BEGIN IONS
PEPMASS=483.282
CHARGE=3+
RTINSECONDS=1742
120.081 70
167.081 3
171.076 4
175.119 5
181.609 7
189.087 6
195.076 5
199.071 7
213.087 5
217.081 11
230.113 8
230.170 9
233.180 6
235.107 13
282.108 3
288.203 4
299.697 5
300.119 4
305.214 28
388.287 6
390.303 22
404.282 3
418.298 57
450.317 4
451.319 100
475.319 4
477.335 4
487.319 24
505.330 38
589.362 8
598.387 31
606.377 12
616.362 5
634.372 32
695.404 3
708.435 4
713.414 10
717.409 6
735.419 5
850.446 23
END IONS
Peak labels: y1 at 451.319 | y2 at 598.387 | y2(2+) at 299.697 | y3 at 713.414 | b1 at 418.298 | b2 at 505.330 | b3 at 634.372 | b4 at 735.419 | b5 at 850.446 | y3-H2O at 695.404 | b2-H2O at 487.319 | b3-H2O at 616.362 | b4-H2O at 717.409 | a1 at 390.303 | a2 at 477.335 | a3 at 606.377 | int. SE-CO at 189.087 | int. SE-H2O at 199.071 | int. SE at 217.081 | imm(F) at 120.081 | cleaved tag at 305.214
Possible sequences: {"(tmtpro)-LSETDFK(tmtpro)": 0.99}
Modified residues: a TMTpro tag on the N-terminus and a TMTpro tag on K7
Share of listed intensity explained: 82%
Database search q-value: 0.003
Source protein: Pre-mRNA-splicing regulator WTAP (WTAP, Q15007)
Protein positions: 13-19
Precursor neutral mass: 1446.824 Da
Residues the ladder does not order: none

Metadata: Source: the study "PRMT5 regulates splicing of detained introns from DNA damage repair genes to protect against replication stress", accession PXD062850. Source organism: Homo sapiens. The sample: material: Merkel cell carcinoma cells. The protease used was trypsin. Peptides were fragmented with HCD and the spectra were recorded on Orbitrap Eclipse.